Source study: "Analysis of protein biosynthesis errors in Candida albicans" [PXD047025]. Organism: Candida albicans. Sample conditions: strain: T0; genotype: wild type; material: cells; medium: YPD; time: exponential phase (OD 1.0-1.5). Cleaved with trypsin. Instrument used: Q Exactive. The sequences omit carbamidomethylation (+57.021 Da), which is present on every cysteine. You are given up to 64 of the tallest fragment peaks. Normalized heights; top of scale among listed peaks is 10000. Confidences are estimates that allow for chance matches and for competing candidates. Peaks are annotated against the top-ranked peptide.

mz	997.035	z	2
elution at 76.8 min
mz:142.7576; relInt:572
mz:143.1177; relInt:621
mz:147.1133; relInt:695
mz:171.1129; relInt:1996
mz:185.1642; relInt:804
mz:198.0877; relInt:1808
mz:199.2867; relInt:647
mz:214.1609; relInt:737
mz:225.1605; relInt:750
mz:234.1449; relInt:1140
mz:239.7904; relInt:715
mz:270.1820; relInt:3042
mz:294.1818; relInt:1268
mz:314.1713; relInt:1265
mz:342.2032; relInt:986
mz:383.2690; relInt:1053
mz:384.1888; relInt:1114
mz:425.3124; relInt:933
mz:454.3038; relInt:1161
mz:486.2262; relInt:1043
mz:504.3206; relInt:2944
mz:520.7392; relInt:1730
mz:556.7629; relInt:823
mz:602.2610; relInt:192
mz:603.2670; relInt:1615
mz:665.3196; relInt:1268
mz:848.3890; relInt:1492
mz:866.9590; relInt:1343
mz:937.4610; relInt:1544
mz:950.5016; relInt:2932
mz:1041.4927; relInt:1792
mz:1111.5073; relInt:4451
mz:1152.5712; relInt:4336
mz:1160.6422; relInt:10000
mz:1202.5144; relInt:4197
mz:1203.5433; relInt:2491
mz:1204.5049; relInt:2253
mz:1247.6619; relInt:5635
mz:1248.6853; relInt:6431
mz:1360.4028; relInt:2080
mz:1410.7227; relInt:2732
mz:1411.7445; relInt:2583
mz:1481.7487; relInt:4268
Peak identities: 147.1133 y1 +K, 294.1818 y2 +F, 504.3206 y4 +PL, 950.5016 y9, 1160.6422 y11 +PL, 1247.6619 y12 +S, 1410.7227 y13 +Y, 1481.7487 y14 +A, 171.1129 b2 +GI, 270.1820 b3 +V, 383.2690 b4 +L, 143.1177 a2, 314.1713 internal LEA, 342.2032 internal VLE
Peptide matches:
- GIVLEAYSPLGSTNSPLFK (confident)
Molecular formula: C92H145N21O28 | Monoisotopic mass: 1992.0568 Da | Matched intensity: 43% | Bond coverage: 11 of 18 | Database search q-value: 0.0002 | Taxon: Candida albicans | Measured neutral mass: 1992.055 Da | Order not fixed by the main ion series: G1-I2, P9-L10, G11-S15, P16-L17